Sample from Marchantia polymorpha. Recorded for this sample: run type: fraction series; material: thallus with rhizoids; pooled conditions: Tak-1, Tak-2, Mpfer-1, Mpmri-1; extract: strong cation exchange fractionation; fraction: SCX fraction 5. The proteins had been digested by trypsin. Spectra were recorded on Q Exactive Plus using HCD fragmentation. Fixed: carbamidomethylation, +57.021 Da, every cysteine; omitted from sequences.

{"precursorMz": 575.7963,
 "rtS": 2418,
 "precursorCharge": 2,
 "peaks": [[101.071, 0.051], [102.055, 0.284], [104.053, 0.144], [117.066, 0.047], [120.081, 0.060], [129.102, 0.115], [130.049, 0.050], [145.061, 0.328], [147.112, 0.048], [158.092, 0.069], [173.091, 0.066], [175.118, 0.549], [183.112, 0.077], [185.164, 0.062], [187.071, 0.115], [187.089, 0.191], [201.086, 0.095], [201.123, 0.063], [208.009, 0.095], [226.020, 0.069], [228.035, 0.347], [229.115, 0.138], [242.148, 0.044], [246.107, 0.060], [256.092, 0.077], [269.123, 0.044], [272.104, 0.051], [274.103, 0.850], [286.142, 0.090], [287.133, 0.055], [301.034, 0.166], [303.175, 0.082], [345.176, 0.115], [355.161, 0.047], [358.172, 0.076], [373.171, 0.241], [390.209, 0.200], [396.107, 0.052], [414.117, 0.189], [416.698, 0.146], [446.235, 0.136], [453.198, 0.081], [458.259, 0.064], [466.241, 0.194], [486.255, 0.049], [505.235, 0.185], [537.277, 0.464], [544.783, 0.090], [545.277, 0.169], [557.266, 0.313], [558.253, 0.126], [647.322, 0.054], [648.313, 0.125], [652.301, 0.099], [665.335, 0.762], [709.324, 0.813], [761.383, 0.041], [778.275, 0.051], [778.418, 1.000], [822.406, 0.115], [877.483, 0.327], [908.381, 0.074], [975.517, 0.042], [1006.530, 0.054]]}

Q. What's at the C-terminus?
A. Arginine, written R.

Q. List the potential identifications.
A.
1. SGEVLQAYQR 0.99

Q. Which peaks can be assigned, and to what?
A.
778.42 → y6
274.10 → b3
665.34 → y5
175.12 → y1
537.28 → y4
145.06 → b2
877.48 → y7
102.06 → imm(E)
373.17 → b4
466.24 → y3
229.12 → int(EV)
648.31 → y5-NH3
345.18 → a4
187.07 → int(GE)
286.14 → int(GEV)
303.18 → y2
256.09 → b3-H2O
158.09 → y1-NH3
458.26 → a5
201.12 → int(EV-CO)
246.11 → a3
1006.53 → y8
101.07 → imm(Q)
486.26 → b5
117.07 → a2
355.16 → b4-H2O
242.15 → int(LQ)

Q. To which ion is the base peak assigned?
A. m/z 778.418 is assigned as y6, that is, the last 6 residues (LQAYQR), charge 1+.

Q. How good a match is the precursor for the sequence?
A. The mass error is +0.2 ppm, as the calculated m/z is 575.7962.